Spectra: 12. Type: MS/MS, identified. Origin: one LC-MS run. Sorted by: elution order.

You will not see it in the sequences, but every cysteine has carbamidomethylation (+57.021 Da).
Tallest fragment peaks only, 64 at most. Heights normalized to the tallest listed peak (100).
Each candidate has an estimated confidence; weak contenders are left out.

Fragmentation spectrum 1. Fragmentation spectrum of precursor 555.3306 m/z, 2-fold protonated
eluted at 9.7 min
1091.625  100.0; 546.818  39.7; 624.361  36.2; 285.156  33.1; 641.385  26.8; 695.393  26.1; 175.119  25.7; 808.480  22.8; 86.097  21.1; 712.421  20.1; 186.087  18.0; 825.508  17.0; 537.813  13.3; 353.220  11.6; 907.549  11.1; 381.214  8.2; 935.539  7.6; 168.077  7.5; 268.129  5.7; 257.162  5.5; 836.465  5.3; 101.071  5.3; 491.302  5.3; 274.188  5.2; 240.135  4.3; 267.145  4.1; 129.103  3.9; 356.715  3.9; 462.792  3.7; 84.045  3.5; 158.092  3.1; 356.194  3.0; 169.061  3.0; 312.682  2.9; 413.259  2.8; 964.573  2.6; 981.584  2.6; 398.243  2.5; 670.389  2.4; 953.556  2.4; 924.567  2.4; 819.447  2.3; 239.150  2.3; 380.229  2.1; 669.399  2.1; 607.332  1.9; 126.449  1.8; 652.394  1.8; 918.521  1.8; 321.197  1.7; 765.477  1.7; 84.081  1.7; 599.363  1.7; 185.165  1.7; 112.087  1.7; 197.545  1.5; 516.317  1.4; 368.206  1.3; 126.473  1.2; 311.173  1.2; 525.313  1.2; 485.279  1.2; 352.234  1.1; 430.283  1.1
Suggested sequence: QGVIAPNRVR
How sure: confident, 99%
PTMs: none
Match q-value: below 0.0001
Peak identities:
m/z 84.05: immonium Q-NH3
m/z 86.10: immonium L/I
m/z 101.07: a1
m/z 112.09: immonium R-NH3
m/z 158.09: a2
m/z 168.08: b2-H2O
m/z 169.06: b2-NH3
m/z 175.12: y1
m/z 186.09: b2
m/z 257.16: a3
m/z 267.15: b3-H2O
m/z 268.13: b3-NH3
m/z 274.19: y2
m/z 285.16: b3
m/z 312.68: y5-NH3^2
m/z 321.20: y5^2
m/z 356.72: y6^2
m/z 368.21: PNR internal
m/z 380.23: b4-H2O
m/z 381.21: b4-NH3
m/z 398.24: b4
m/z 413.26: y7^2
m/z 430.28: y3
m/z 462.79: y8^2
m/z 491.30: y9^2
m/z 546.82: prec-NH3^2
m/z 624.36: y5-NH3
m/z 641.39: y5
m/z 695.39: y6-NH3
m/z 712.42: y6
m/z 808.48: y7-NH3
m/z 819.45: b8-NH3
m/z 825.51: y7
m/z 836.47: b8
m/z 907.55: y8-NH3
m/z 918.52: b9-NH3
m/z 924.57: y8
m/z 935.54: b9
m/z 964.57: y9-NH3
m/z 981.58: y9

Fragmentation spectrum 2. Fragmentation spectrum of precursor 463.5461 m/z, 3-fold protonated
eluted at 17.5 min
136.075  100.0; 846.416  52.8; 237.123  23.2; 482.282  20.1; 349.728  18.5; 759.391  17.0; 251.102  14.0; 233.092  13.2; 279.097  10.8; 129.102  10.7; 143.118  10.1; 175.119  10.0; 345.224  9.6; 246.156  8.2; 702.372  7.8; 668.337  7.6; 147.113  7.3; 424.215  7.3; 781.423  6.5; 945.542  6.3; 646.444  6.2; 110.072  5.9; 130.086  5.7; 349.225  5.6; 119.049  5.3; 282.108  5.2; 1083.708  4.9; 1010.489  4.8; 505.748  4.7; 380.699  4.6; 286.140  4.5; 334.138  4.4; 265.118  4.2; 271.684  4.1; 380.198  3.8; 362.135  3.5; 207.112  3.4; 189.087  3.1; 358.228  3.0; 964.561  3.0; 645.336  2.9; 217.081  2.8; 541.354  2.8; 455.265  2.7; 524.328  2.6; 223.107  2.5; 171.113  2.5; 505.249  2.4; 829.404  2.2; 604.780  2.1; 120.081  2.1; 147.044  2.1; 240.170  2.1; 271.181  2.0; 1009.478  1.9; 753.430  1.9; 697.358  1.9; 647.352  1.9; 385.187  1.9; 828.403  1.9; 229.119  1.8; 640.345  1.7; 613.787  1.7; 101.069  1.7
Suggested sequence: YDTYSGGYHVAR
How sure: confident, 99%
PTMs: none
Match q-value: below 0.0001
Peak identities:
m/z 110.07: immonium H
m/z 136.08: immonium Y
m/z 143.12: VA-CO internal
m/z 171.11: VA internal
m/z 175.12: y1
m/z 189.09: DT-CO internal
m/z 217.08: DT internal
m/z 237.12: TY-CO internal
m/z 246.16: y2
m/z 251.10: a2
m/z 265.12: TY internal
m/z 279.10: b2
m/z 345.22: y3
m/z 362.14: b3-H2O
m/z 380.20: y7^2
m/z 482.28: y4
m/z 505.25: y9^2
m/z 645.34: y5
m/z 702.37: y6
m/z 759.39: y7
m/z 828.40: y8-H2O
m/z 829.40: y8-NH3
m/z 846.42: y8
m/z 1009.48: y9

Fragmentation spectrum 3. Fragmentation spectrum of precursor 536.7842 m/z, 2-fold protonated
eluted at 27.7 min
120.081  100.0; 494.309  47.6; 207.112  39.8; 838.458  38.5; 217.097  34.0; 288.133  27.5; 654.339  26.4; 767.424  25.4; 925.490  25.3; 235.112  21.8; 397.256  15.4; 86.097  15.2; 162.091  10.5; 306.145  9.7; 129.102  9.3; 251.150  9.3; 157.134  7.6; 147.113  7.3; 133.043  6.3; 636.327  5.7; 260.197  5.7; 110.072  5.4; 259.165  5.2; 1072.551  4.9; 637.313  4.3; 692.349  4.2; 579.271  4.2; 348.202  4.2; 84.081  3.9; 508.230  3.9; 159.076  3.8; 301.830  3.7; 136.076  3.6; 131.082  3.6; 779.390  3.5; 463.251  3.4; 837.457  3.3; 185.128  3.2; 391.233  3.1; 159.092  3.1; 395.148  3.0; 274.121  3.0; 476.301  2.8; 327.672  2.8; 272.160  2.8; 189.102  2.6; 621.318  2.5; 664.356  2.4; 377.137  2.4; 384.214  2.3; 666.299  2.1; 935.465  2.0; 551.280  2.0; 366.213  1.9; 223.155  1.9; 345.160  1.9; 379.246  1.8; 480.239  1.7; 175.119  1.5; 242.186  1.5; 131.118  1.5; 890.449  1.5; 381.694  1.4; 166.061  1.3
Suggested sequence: FSALCPHLK
How sure: confident, 99%
PTMs: only the fixed ones
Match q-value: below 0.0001
Peak identities:
m/z 84.08: immonium K-NH3
m/z 86.10: immonium L/I
m/z 110.07: immonium H
m/z 120.08: immonium F
m/z 129.10: y1-H2O
m/z 131.08: SA-CO internal
m/z 133.04: immonium C(cam)
m/z 147.11: y1
m/z 157.13: AL-CO internal
m/z 159.08: SA internal
m/z 185.13: AL internal
m/z 207.11: a2
m/z 217.10: b2-H2O
m/z 223.16: HL-CO internal
m/z 235.11: b2
m/z 242.19: y2-H2O
m/z 251.15: HL internal
m/z 260.20: y2
m/z 272.16: SAL internal
m/z 274.12: LC internal
m/z 288.13: b3-H2O
m/z 306.15: b3
m/z 327.67: y5^2
m/z 345.16: ALC internal
m/z 348.20: PHL internal
m/z 379.25: y3-H2O
m/z 384.21: y6^2
m/z 395.15: CPH internal
m/z 397.26: y3
m/z 463.25: y8^2
m/z 476.30: y4-H2O
m/z 494.31: y4
m/z 508.23: LCPH internal
m/z 637.31: y5-NH3
m/z 654.34: y5
m/z 767.42: y6
m/z 838.46: y7
m/z 925.49: y8

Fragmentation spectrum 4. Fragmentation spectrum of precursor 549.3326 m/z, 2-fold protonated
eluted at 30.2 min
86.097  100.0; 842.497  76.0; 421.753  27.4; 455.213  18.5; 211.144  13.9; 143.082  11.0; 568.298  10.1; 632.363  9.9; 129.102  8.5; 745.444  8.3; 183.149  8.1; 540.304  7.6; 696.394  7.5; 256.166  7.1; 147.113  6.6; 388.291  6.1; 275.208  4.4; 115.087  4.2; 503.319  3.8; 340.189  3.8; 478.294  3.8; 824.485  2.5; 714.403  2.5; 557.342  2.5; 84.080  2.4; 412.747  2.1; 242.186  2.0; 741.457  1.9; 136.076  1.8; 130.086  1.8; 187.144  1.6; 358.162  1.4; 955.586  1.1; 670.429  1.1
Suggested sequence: AAIPLEDIKK
How sure: confident, 99%
PTMs: none
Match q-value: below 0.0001
Peak identities:
m/z 84.08: immonium K-NH3
m/z 86.10: immonium L/I
m/z 115.09: a2
m/z 129.10: y1-H2O
m/z 130.09: y1-NH3
m/z 143.08: b2
m/z 147.11: y1
m/z 183.15: IP-CO internal
m/z 211.14: IP internal
m/z 242.19: IK internal
m/z 256.17: b3
m/z 275.21: y2
m/z 340.19: PLE internal
m/z 358.16: LED internal
m/z 388.29: y3
m/z 412.75: y7-H2O^2
m/z 421.75: y7^2
m/z 455.21: PLED internal
m/z 478.29: y8^2
m/z 503.32: y4
m/z 568.30: PLEDI internal
m/z 632.36: y5
m/z 696.39: PLEDIK internal
m/z 745.44: y6
m/z 824.49: y7-H2O
m/z 842.50: y7
m/z 955.59: y8

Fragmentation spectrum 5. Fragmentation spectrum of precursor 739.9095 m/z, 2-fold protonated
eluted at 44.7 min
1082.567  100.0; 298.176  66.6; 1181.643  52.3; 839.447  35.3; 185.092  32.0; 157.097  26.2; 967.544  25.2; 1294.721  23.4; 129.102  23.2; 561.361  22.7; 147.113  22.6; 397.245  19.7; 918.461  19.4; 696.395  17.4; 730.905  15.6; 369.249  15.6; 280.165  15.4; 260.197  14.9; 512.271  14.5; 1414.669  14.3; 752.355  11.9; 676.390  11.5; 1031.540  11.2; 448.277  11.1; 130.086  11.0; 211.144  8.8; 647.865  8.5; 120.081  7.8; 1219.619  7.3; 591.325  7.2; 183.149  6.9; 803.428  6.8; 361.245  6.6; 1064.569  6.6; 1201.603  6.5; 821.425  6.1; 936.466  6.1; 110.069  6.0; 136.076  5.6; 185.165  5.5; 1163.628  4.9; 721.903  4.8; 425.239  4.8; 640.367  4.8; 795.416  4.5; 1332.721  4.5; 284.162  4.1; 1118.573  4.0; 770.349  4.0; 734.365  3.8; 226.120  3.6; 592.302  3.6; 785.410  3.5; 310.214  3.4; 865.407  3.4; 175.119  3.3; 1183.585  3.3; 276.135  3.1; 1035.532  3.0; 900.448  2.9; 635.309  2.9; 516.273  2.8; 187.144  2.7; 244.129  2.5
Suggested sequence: SPLVDKYDLSTLK
How sure: confident, 99%
PTMs: none
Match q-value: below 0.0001
Peak identities:
m/z 129.10: y1-H2O
m/z 130.09: y1-NH3
m/z 136.08: immonium Y
m/z 147.11: y1
m/z 157.10: a2
m/z 183.15: PL-CO internal
m/z 185.09: b2
m/z 211.14: PL internal
m/z 244.13: DK internal
m/z 260.20: y2
m/z 280.17: b3-H2O
m/z 298.18: b3
m/z 310.21: PLV internal
m/z 361.25: y3
m/z 369.25: a4
m/z 397.25: b4
m/z 425.24: PLVD internal
m/z 448.28: y4
m/z 512.27: b5
m/z 516.27: b9^2
m/z 561.36: y5
m/z 591.33: y10^2
m/z 640.37: b6
m/z 647.87: y11^2
m/z 676.39: y6
m/z 696.40: y12^2
m/z 730.91: prec-H2O^2
m/z 803.43: b7
m/z 839.45: y7
m/z 900.45: b8-H2O
m/z 918.46: b8
m/z 967.54: y8
m/z 1031.54: b9
m/z 1064.57: y9-H2O
m/z 1082.57: y9
m/z 1118.57: b10
m/z 1163.63: y10-H2O
m/z 1181.64: y10
m/z 1201.60: b11-H2O
m/z 1219.62: b11
m/z 1294.72: y11

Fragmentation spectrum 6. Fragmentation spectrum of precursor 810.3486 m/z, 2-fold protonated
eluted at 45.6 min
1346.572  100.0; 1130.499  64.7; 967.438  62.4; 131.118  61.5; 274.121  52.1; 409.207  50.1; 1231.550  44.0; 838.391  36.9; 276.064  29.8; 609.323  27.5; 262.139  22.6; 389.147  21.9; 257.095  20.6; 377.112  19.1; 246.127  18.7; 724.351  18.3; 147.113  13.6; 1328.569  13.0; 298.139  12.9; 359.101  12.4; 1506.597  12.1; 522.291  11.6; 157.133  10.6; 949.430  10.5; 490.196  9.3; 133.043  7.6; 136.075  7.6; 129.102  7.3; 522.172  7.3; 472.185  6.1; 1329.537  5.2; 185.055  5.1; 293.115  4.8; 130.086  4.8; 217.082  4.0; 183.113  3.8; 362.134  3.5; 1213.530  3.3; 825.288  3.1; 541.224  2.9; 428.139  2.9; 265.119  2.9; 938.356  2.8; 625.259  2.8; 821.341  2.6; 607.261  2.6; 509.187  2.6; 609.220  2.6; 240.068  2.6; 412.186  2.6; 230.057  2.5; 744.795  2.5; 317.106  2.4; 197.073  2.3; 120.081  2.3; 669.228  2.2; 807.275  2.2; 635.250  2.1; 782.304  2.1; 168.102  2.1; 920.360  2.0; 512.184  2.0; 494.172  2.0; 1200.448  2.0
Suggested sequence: LCDTYENDSIFDK
How sure: confident, 99%
PTMs: only the fixed ones
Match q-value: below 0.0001
Peak identities:
m/z 120.08: immonium F
m/z 129.10: y1-H2O
m/z 130.09: y1-NH3
m/z 133.04: immonium C(cam)
m/z 136.08: immonium Y
m/z 147.11: y1
m/z 217.08: DT internal
m/z 246.13: a2
m/z 262.14: y2
m/z 265.12: TY internal
m/z 274.12: b2
m/z 276.06: CD internal
m/z 317.11: NDS internal
m/z 359.10: CDT-H2O internal
m/z 377.11: CDT internal
m/z 389.15: b3
m/z 409.21: y3
m/z 472.19: b4-H2O
m/z 490.20: b4
m/z 509.19: DTYE internal
m/z 522.29: y4
m/z 609.32: y5
m/z 635.25: b5-H2O
m/z 724.35: y6
m/z 744.80: y12-H2O^2
m/z 782.30: b6
m/z 838.39: y7
m/z 949.43: y8-H2O
m/z 967.44: y8
m/z 1130.50: y9
m/z 1213.53: y10-H2O
m/z 1231.55: y10
m/z 1328.57: y11-H2O
m/z 1329.54: y11-NH3
m/z 1346.57: y11
m/z 1506.60: y12

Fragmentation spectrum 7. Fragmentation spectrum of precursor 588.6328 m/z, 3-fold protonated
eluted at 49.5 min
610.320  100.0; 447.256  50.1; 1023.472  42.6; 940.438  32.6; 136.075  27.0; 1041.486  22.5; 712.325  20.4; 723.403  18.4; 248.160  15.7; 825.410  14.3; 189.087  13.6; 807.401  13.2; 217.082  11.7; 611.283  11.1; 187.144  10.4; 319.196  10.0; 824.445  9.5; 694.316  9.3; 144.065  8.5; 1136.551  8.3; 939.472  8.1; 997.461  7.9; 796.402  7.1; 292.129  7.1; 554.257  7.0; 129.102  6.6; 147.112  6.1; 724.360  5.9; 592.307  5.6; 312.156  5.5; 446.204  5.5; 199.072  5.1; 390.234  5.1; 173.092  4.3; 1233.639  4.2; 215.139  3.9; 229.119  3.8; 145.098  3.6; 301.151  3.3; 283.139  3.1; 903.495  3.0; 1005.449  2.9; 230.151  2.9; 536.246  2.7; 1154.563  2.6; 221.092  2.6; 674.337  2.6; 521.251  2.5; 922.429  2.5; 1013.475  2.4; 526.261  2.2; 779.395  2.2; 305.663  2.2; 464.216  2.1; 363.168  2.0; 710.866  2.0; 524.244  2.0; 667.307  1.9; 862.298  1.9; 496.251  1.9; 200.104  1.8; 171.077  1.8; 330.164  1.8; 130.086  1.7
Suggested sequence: DTLSHGTLDTLYGAATK
How sure: confident, 99%
PTMs: none
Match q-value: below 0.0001
Peak identities:
m/z 129.10: y1-H2O
m/z 130.09: y1-NH3
m/z 136.08: immonium Y
m/z 145.10: AT-CO internal
m/z 147.11: y1
m/z 173.09: AT internal
m/z 187.14: TL-CO internal
m/z 189.09: a2
m/z 199.07: b2-H2O
m/z 200.10: GAA internal
m/z 215.14: TL internal
m/z 217.08: b2
m/z 221.09: YG internal
m/z 229.12: LD internal
m/z 230.15: y2-H2O
m/z 248.16: y2
m/z 292.13: YGA internal
m/z 301.15: GAAT internal
m/z 305.66: y6^2
m/z 312.16: b3-H2O
m/z 319.20: y3
m/z 330.16: b3
m/z 363.17: YGAA internal
m/z 390.23: y4
m/z 447.26: y5
m/z 521.25: b10^2
m/z 526.26: a5
m/z 536.25: b5-H2O
m/z 554.26: b5
m/z 592.31: y6-H2O
m/z 610.32: y6
m/z 611.28: b6
m/z 694.32: b7-H2O
m/z 712.33: b7
m/z 723.40: y7
m/z 807.40: b8-H2O
m/z 824.45: y8
m/z 825.41: b8
m/z 922.43: b9-H2O
m/z 939.47: y9
m/z 940.44: b9
m/z 1023.47: b10-H2O
m/z 1041.49: b10
m/z 1136.55: b11-H2O
m/z 1154.56: b11

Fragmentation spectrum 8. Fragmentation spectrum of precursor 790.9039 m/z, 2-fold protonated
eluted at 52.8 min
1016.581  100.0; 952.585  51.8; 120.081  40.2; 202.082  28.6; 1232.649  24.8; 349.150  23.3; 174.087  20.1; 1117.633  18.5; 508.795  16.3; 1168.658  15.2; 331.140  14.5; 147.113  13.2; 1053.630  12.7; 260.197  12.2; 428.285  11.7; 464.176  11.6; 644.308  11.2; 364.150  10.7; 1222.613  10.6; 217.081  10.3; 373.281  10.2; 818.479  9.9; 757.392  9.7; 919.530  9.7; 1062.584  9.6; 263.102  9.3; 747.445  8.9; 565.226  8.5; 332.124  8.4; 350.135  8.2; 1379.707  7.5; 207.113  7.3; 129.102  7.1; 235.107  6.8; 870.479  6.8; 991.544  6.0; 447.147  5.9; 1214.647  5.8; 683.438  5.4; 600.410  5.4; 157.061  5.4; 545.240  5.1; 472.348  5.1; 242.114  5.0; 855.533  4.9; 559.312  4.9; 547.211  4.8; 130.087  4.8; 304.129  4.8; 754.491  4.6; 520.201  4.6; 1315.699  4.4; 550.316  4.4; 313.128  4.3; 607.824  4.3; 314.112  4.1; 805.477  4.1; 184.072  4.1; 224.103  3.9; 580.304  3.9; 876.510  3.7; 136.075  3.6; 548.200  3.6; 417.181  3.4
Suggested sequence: NSFDTPTAM[+15.9949]QVLLK
How sure: confident, 99%
PTMs: oxidation on M9
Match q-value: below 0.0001
Peak identities:
m/z 120.08: immonium F
m/z 129.10: y1-H2O
m/z 130.09: y1-NH3
m/z 147.11: y1
m/z 174.09: a2
m/z 184.07: b2-H2O
m/z 202.08: b2
m/z 207.11: SF-CO internal
m/z 217.08: DT internal
m/z 235.11: SF internal
m/z 260.20: y2
m/z 263.10: FD internal
m/z 331.14: b3-H2O
m/z 332.12: b3-NH3
m/z 349.15: b3
m/z 350.14: SFD internal
m/z 364.15: FDT internal
m/z 373.28: y3
m/z 417.18: PTAM[+15.9949] internal
m/z 447.15: b4-NH3
m/z 464.18: b4
m/z 472.35: y4
m/z 508.80: y9^2
m/z 545.24: PTAM[+15.9949]Q internal
m/z 547.21: b5-H2O
m/z 548.20: b5-NH3
m/z 550.32: y10-H2O^2
m/z 559.31: y10^2
m/z 565.23: b5
m/z 600.41: y5
m/z 607.82: y11-H2O^2
m/z 644.31: PTAM[+15.9949]QV internal
m/z 747.45: y6
m/z 818.48: y7
m/z 855.53: y8-CH4SO
m/z 919.53: y8
m/z 952.59: y9-CH4SO
m/z 1016.58: y9
m/z 1053.63: y10-CH4SO
m/z 1117.63: y10
m/z 1168.66: y11-CH4SO
m/z 1214.65: y11-H2O
m/z 1232.65: y11
m/z 1379.71: y12

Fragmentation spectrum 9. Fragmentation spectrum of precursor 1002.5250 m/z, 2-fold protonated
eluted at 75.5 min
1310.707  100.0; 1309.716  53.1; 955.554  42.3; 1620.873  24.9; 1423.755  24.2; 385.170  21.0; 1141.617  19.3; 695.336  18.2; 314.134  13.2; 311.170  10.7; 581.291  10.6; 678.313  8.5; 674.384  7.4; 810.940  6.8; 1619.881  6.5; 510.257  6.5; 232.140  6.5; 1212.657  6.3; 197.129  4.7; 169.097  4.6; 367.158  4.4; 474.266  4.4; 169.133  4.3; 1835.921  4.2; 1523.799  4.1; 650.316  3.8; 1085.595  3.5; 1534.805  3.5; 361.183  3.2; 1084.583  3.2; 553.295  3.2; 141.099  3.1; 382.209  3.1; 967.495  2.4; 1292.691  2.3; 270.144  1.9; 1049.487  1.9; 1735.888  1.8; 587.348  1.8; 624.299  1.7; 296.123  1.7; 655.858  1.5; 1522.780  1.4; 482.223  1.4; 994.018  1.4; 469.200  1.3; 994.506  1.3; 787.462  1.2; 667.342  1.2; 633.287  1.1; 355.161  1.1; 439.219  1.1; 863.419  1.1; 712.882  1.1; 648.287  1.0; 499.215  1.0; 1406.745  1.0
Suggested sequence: APTDPVNPAGEPALSLLEGR
How sure: confident, 99%
PTMs: none
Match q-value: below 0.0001
Peak identities:
m/z 169.10: b2
m/z 169.13: PV-CO internal
m/z 197.13: PV internal
m/z 232.14: y2
m/z 270.14: b3
m/z 296.12: PTD-H2O internal
m/z 311.17: PVN internal
m/z 314.13: PTD internal
m/z 355.16: PAGE internal
m/z 361.18: y3
m/z 367.16: b4-H2O
m/z 382.21: VNPA internal
m/z 385.17: b4
m/z 474.27: y4
m/z 482.22: b5
m/z 510.26: PTDPV internal
m/z 553.30: a6
m/z 581.29: b6
m/z 587.35: y5
m/z 624.30: PTDPVN internal
m/z 667.34: a7
m/z 674.38: y6
m/z 678.31: b7-NH3
m/z 695.34: b7
m/z 787.46: y7
m/z 863.42: b9
m/z 955.55: y9
m/z 994.02: prec-NH3^2
m/z 1049.49: b11
m/z 1084.58: y10
m/z 1085.60: y10 iso1
m/z 1141.62: y11
m/z 1212.66: y12
m/z 1292.69: y13-NH3
m/z 1309.72: y13
m/z 1423.76: y14
m/z 1619.88: y16
m/z 1835.92: y18

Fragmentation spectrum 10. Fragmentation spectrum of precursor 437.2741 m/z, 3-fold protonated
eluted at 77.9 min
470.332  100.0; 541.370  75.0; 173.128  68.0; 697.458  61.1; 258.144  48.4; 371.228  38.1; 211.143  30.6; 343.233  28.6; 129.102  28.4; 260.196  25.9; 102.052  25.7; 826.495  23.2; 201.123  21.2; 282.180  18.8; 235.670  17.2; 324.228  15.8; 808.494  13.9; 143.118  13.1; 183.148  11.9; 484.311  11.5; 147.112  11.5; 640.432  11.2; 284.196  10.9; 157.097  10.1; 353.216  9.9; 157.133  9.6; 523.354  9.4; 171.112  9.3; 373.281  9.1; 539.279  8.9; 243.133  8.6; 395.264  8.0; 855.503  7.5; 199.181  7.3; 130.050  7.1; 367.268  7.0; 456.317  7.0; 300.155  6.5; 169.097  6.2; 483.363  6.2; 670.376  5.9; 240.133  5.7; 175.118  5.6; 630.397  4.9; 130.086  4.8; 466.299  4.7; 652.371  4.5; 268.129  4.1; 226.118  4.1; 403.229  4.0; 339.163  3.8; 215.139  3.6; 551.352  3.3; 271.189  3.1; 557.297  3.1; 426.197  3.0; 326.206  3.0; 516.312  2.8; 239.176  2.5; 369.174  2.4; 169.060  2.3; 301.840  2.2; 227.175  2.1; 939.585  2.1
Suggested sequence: SLGLIEGVAPLIK
How sure: confident, 99%
PTMs: none
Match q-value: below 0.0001
Peak identities:
m/z 129.10: y1-H2O
m/z 130.09: y1-NH3
m/z 143.12: LG-CO internal
m/z 147.11: y1
m/z 157.10: GV internal
m/z 169.10: AP internal
m/z 171.11: LG internal
m/z 173.13: a2
m/z 183.15: PL-CO internal
m/z 199.18: LI-CO internal
m/z 201.12: b2
m/z 211.14: PL internal
m/z 215.14: IE-CO internal
m/z 227.18: LI internal
m/z 235.67: y4^2
m/z 240.13: b3-H2O
m/z 243.13: IE internal
m/z 258.14: b3
m/z 260.20: y2
m/z 271.19: y5^2
m/z 282.18: APL internal
m/z 284.20: LGL internal
m/z 300.16: IEG internal
m/z 324.23: PLI internal
m/z 343.23: a4
m/z 353.22: b4-H2O
m/z 371.23: b4
m/z 373.28: y3
m/z 395.26: APLI internal
m/z 456.32: a5
m/z 466.30: b5-H2O
m/z 470.33: y4
m/z 484.31: b5
m/z 541.37: y5
m/z 640.43: y6
m/z 652.37: b7-H2O
m/z 670.38: b7
m/z 697.46: y7
m/z 808.49: y8-H2O
m/z 826.50: y8
m/z 939.59: y9

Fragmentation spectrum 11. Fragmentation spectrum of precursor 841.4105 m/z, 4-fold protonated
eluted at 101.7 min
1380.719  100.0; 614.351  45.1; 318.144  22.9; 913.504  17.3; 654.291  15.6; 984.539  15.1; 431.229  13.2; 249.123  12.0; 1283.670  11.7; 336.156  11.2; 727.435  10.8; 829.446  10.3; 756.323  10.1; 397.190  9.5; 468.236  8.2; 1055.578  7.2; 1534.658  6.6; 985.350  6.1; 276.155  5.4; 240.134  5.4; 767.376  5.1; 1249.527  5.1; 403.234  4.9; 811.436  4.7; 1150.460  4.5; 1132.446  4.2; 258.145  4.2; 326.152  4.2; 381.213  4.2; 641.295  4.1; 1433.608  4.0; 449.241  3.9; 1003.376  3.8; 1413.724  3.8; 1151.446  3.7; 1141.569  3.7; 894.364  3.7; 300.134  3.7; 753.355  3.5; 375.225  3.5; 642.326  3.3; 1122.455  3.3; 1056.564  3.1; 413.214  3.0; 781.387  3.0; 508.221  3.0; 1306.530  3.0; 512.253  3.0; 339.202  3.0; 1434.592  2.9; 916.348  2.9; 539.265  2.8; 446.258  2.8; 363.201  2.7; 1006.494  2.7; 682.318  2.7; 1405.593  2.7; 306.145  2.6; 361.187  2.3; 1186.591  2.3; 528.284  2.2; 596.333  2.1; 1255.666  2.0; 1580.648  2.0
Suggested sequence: TFSLPPSVMEDCSFVGVEPPMAAADIPAAVEK
How sure: probable, 90%
PTMs: only the fixed ones
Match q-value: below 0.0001
Peak identities:
m/z 240.13: PAA internal
m/z 249.12: b2
m/z 258.15: y2-H2O
m/z 276.16: y2
m/z 318.14: b3-H2O
m/z 326.15: PPM internal
m/z 336.16: b3
m/z 339.20: PAAV internal
m/z 375.23: y3
m/z 381.21: PPSV internal
m/z 397.19: PPMA internal
m/z 403.23: FVGV internal
m/z 413.21: y8-NH3^2
m/z 431.23: b4-H2O
m/z 446.26: y4
m/z 449.24: b4
m/z 512.25: PPSVM internal
m/z 528.28: y11^2
m/z 539.27: PPMAAA internal
m/z 596.33: y6-H2O
m/z 614.35: y6
m/z 641.30: PPSVME internal
m/z 642.33: y13^2
m/z 727.44: y7
m/z 811.44: b8-H2O
m/z 829.45: b8
m/z 913.50: y9
m/z 984.54: y10
m/z 1055.58: y11
m/z 1283.67: y13
m/z 1380.72: y14
m/z 1433.61: b13-H2O

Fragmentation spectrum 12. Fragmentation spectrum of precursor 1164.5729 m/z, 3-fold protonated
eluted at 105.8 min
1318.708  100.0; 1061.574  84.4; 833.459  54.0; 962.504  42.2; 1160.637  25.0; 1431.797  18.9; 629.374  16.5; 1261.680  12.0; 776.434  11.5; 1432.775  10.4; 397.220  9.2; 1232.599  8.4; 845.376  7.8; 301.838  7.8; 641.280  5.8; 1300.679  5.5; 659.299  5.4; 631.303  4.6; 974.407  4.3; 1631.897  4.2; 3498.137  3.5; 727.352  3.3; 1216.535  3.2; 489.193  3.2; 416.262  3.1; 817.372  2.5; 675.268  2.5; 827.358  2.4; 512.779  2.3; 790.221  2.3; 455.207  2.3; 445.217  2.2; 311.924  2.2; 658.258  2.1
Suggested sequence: GLGGGMWWESSADKEGPDSLIGTVVEGFGGVGALR
How sure: probable, 90%
PTMs: none
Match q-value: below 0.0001
Peak identities:
m/z 416.26: y4
m/z 455.21: b6-H2O
m/z 629.37: y7
m/z 631.30: a7
m/z 641.28: b7-H2O
m/z 659.30: b7
m/z 776.43: y8
m/z 827.36: b8-H2O
m/z 833.46: y9
m/z 845.38: b8
m/z 962.50: y10
m/z 974.41: b9
m/z 1061.57: y11
m/z 1160.64: y12
m/z 1261.68: y13
m/z 1300.68: y14-H2O
m/z 1318.71: y14
m/z 1431.80: y15
m/z 1631.90: y17

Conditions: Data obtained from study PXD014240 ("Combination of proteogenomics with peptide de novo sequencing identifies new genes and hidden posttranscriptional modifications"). Sampled organism(s): Sordaria macrospora. Sample conditions: strain: R19027 (wild type); genotype: wild type; genome: PRJNA391581; material: mycelium; time: 7 days; medium: BMM liquid medium; method: trypsin digestion, pH 8. Digest: trypsin.